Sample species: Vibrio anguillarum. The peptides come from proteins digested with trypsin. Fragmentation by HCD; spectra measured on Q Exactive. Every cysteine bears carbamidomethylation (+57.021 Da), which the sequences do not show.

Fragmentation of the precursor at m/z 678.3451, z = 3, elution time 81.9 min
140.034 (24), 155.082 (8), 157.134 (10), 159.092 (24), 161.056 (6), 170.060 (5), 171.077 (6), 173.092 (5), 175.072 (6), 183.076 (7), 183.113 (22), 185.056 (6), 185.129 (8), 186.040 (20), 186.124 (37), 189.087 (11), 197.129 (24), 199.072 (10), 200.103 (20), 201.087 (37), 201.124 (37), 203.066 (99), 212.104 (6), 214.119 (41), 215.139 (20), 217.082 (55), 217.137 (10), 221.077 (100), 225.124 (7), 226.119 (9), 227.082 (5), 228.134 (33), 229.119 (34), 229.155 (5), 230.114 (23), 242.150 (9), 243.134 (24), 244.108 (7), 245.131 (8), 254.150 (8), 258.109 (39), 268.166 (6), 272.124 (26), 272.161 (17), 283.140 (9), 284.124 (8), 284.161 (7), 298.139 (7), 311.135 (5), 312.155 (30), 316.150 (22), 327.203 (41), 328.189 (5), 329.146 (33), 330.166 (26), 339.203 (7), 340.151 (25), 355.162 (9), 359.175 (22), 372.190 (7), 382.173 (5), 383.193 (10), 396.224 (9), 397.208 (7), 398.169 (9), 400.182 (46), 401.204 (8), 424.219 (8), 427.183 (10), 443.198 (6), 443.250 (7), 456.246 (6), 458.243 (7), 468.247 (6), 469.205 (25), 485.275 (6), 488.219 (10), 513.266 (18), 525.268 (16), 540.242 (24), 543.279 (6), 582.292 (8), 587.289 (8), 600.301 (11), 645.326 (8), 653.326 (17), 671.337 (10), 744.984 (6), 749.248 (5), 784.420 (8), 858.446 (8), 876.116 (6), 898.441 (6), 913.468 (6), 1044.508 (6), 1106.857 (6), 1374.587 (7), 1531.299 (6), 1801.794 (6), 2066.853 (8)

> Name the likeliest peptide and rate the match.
{"GAEAALSALEMINVLSEIDS": "99%"}

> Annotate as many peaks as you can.
221.08 -> y2, 203.07 -> y2-18, 400.18 -> b5, 327.20 -> INV internal, 258.11 -> b3, 329.15 -> b4, 312.16 -> LSE-18 internal, 330.17 -> LSE internal, 272.12 -> AEA internal, 230.11 -> a3, 316.15 -> y3-18, 359.18 -> MIN internal, 513.27 -> b6, 272.16 -> ALS internal, 653.33 -> b8-18, 600.30 -> b7, 488.22 -> EMIN internal, 671.34 -> b8, 582.29 -> b7-18, 254.15 -> ALS-18 internal, 784.42 -> b9, 401.20 -> SALE internal, 372.19 -> a5, 458.24 -> MINV internal, 443.25 -> LSEI internal, 485.28 -> a6, 1044.51 -> b11, 913.47 -> b10, 311.14 -> b4-18, 382.17 -> b5-18